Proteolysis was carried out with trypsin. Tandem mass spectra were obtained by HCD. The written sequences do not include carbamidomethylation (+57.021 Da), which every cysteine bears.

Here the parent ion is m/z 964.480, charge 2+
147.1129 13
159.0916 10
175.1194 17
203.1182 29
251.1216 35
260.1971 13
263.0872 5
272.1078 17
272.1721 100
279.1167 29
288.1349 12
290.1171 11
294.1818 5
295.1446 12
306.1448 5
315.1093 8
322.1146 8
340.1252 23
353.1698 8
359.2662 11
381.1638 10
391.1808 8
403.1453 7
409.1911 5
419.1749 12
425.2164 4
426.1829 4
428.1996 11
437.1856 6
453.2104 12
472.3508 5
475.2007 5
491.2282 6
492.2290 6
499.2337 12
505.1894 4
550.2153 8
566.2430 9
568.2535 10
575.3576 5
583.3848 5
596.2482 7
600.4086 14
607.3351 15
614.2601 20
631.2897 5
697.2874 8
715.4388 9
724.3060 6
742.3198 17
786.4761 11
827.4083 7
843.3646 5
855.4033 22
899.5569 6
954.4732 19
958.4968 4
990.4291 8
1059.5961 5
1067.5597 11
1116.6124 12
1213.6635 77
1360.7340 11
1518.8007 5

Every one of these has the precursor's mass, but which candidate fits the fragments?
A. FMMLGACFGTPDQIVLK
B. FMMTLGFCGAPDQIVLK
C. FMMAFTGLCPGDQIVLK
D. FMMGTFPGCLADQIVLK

D, FMMGTFPGCLADQIVLK.

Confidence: 99%
Interpreted peaks: 147.1129 [y1] | 260.1971 [y2] | 359.2662 [y3] | 472.3508 [y4] | 600.4086 [y5] | 715.4388 [y6] | 786.4761 [y7] | 899.5569 [y8] | 1059.5961 [y9] | 1116.6124 [y10] | 1213.6635 [y11] | 607.3351 [y11^2] | 1360.7340 [y12] | 1518.8007 [y14] | 279.1167 [b2] | 583.3848 [y5-17] | 550.2153 [b5-18] | 697.2874 [b6-18] | 251.1216 [a2] | 272.1078 [internal-MGT-18] | 288.1349 [internal-GTF-18] | 290.1171 [internal-MGT] | 306.1448 [internal-GTF] | 428.1996 [internal-PGCL] | 437.1856 [internal-MGTF] | 499.2337 [internal-PGCLA] | 614.2601 [internal-PGCLAD]
Probably co-isolated: DSHIFQDFWQETAESLNTLDKDPR, charge 3, m/z 964.79; its peaks: 175.1194 [y1] | 272.1721 [y2] | 340.1252 [b3] | 453.2104 [b4] | 843.3646 [b7] | 958.4968 [y8] | 990.4291 [b8]